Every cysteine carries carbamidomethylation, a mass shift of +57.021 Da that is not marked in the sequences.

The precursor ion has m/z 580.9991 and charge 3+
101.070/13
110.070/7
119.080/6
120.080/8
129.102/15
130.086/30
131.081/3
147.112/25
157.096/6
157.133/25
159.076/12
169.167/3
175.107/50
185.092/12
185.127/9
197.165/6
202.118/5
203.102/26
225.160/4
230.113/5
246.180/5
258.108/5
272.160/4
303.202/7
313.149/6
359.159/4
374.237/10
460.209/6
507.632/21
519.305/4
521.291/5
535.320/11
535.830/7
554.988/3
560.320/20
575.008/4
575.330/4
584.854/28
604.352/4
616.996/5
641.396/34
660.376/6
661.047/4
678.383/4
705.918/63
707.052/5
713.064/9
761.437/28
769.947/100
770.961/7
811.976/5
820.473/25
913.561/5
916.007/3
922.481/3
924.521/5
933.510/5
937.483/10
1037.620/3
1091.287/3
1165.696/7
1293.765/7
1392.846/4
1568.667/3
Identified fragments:
y1: 147.112
y2: 246.180
y3: 303.202
y4: 374.237
y10++: 535.320
y11++: 584.854
y12++: 641.396
y13++: 705.918
y14++: 769.947
y15++: 820.473
b2: 203.102
y1-H2O: 129.102
y1-NH3: 130.086
y14-NH3++: 761.437
b2-H2O: 185.092
b3-H2O: 313.149
a2: 175.107
GV internal: 157.096
LA-CO internal: 157.133
LA internal: 185.127
TQ-CO internal: 202.118
TQ internal: 230.113
QE internal: 258.108
Q immonium: 101.070
Proposed peptide: TTQEIVRPSELLAGVK (prob. 99%)
Modified residues: none; Monoisotopic mass: 1739.9781 Da; Share of listed intensity explained: 69%; From protein: Nck-associated protein 1-like (NCKAP1L, P55160); Protein positions: 730-745; Taxon: Homo sapiens; Observed mass: 1739.975 Da; Order taken from the database: R7-L12

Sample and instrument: The material is from Homo sapiens. The technique used to fragment the peptides was HCD.